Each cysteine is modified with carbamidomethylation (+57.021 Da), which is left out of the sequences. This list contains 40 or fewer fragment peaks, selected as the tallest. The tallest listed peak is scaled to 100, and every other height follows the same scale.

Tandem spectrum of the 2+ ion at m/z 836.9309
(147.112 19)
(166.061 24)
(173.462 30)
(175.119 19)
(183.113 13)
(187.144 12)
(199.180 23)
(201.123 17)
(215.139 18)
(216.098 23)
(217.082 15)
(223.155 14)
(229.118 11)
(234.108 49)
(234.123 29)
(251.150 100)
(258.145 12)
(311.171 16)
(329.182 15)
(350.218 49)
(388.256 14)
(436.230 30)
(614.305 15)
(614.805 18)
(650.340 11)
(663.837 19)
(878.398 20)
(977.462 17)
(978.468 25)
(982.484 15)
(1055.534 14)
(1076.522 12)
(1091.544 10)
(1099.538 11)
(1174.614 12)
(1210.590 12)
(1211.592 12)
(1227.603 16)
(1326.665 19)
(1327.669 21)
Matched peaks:
234.108 → y_2
251.150 → b_2
350.218 → b_3
1099.538 → b_9
1227.603 → b_10
614.305 → b_10^2+
1326.665 → b_11
663.837 → b_11^2+
216.098 → y_2-H2O
217.082 → y_2-NH3
329.182 → y_3-H2O
223.155 → a_2
187.144 → int. IT-CO
215.139 → int. IT
258.145 → int. KE
614.805 → b_10^2+ 13C
1327.669 → b_11 13C
Potential peptides:
  IHVFDKETEQVITN, probability 90%
Mods: none; Formula: C74H117N19O25; Monoisotopic mass: 1671.8468 Da; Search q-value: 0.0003; Observed mass: 1671.847 Da

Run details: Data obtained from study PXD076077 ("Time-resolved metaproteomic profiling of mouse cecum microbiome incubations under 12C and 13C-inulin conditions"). Protein digestion was performed with trypsin. The instrument was Orbitrap Fusion, and the fragmentation method was HCD.